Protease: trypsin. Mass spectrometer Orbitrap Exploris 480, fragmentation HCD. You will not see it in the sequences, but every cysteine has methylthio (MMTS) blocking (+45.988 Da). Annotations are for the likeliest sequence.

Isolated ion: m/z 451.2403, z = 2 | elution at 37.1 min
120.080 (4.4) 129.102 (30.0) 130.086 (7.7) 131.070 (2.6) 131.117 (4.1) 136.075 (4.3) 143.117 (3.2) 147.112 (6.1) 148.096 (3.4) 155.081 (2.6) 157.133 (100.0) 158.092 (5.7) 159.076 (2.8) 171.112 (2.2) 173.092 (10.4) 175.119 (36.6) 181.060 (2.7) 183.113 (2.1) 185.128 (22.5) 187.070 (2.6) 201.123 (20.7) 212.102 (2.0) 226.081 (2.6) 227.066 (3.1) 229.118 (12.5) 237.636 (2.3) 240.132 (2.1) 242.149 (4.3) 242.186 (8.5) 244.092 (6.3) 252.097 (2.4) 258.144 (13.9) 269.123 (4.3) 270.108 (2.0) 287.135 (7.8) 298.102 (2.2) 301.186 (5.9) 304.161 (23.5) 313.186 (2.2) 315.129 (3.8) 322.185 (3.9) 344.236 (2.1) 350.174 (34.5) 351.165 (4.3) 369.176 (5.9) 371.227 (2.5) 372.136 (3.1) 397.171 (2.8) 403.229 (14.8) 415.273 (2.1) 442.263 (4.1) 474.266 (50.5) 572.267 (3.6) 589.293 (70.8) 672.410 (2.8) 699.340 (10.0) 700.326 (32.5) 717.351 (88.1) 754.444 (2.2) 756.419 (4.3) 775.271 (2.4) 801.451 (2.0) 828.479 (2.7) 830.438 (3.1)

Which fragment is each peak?
y1 = 175.119, y2 = 304.161, y3 = 403.229, y4 = 474.266, y4++ = 237.636, y5 = 589.293, y6 = 717.351, y7 = 830.438, b2 = 185.128, b3 = 313.186, y1-NH3 = 158.092, y2-NH3 = 287.135, y5-NH3 = 572.267, y6-H2O = 699.340, y6-NH3 = 700.326, y6-H2O++ = 350.174, a2 = 157.133, int AV-CO = 143.117, int DA-CO = 159.076, int AV = 171.112, int DA = 187.070, int VE-CO = 201.123, int VE = 229.118, int LQ = 242.149, int QD = 244.092, int QDA = 315.129

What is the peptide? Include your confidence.
ALQDAVER (0.99)